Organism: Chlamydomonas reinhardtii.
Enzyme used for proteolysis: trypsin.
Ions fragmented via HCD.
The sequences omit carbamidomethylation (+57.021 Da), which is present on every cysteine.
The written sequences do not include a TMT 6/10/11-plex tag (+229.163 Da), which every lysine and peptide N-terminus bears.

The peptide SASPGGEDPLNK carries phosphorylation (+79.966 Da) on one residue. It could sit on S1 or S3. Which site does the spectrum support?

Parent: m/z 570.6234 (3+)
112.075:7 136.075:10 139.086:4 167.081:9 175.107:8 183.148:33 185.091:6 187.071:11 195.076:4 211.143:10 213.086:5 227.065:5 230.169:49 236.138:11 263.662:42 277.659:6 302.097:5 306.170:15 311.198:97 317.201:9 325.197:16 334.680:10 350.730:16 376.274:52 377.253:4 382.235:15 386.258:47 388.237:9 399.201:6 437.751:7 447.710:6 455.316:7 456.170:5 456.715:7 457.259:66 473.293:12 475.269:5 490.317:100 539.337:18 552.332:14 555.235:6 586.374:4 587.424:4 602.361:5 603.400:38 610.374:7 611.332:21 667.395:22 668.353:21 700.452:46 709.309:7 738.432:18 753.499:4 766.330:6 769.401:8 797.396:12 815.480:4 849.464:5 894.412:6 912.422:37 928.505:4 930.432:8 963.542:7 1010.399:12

With the modification on S3 there is a fit to b1 at 317.201 and b2 at 388.237; with it on S1 there is not. Modified at S3: SAS(ph)PGGEDPLNK.

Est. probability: 99%
Interpreted peaks: int(PL-CO) = 183.148, int(DP-CO) = 185.091, int(GE) = 187.071, int(PL) = 211.143, int(DP) = 213.086, cleaved tag = 230.169, int(GED) = 302.097, b1 = 317.201, y4^2 = 350.730, y1 = 376.274, b2 = 388.237, int(PGGED) = 456.170, b3-H3PO4 = 457.259, y2-NH3 = 473.293, y2 = 490.317, b3 = 555.235, y3-NH3 = 586.374, y3 = 603.400, b5-H3PO4 = 611.332, b6-H3PO4 = 668.353, y4 = 700.452, b5 = 709.309, b6 = 766.330, b7-H3PO4 = 797.396, y5 = 815.480, b8-H3PO4 = 912.422, b8 = 1010.399